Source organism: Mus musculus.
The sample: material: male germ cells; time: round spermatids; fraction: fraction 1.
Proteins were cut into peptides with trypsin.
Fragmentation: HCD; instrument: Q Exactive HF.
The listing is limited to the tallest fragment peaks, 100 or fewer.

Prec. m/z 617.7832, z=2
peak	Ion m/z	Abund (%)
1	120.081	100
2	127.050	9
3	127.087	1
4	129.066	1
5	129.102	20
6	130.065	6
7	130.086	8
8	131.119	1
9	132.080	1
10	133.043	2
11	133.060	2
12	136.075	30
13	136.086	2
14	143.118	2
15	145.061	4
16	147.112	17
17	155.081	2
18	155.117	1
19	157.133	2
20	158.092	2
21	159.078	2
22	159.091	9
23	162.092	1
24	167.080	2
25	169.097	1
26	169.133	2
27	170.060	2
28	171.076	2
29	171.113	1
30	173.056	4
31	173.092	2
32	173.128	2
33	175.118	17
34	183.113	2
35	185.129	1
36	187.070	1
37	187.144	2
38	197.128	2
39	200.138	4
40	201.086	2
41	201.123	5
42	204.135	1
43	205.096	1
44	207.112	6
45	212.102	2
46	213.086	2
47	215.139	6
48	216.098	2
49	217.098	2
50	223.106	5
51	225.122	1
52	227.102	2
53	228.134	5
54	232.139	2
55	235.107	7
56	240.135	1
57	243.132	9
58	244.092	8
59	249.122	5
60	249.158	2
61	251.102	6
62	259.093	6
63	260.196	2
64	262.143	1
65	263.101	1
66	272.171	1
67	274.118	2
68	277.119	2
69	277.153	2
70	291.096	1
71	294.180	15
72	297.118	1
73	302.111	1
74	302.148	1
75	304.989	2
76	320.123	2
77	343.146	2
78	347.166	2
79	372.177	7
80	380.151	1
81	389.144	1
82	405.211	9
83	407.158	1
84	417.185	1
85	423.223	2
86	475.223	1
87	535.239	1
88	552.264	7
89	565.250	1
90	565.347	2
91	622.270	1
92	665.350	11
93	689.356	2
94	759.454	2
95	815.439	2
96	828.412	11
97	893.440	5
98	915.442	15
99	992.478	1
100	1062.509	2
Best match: GDFSYLEEFK [99%]
Chemical formula: C58H79N11O19
Theoretical neutral mass: 1233.5554 Da
Matched intensity: 67%
Backbone bonds with an ion: 8 of 9
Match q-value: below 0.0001
Protein: Spatacsin (Spg11, Q3UHA3)
Neutral mass: 1233.552 Da
Residues whose order the peaks leave open: G1-D2
Marked peaks: immonium F at 120.08, y_1-H2O at 129.10, y_1-NH3 at 130.09, immonium Y at 136.08, a_2 at 145.06, y_1 at 147.11, b_2 at 173.06, int. FS-CO at 207.11, int. LE-CO at 215.14, int. FS-H2O at 217.10, int. SY-CO at 223.11, int. LE-H2O at 225.12, int. FS at 235.11, int. LE at 243.13, int. EF-CO at 249.12, int. SY at 251.10, int. EE at 259.09, int. DF at 263.10, int. EF at 277.12, y_2-NH3 at 277.15, y_2 at 294.18, b_3-H2O at 302.11, b_3 at 320.12, int. LEE at 372.18, b_4-H2O at 389.14, y_3-H2O at 405.21, b_4 at 407.16, y_3 at 423.22, y_4-NH3 at 535.24, y_4 at 552.26, y_5 at 665.35, y_6 at 828.41, y_7 at 915.44, y_8 at 1062.51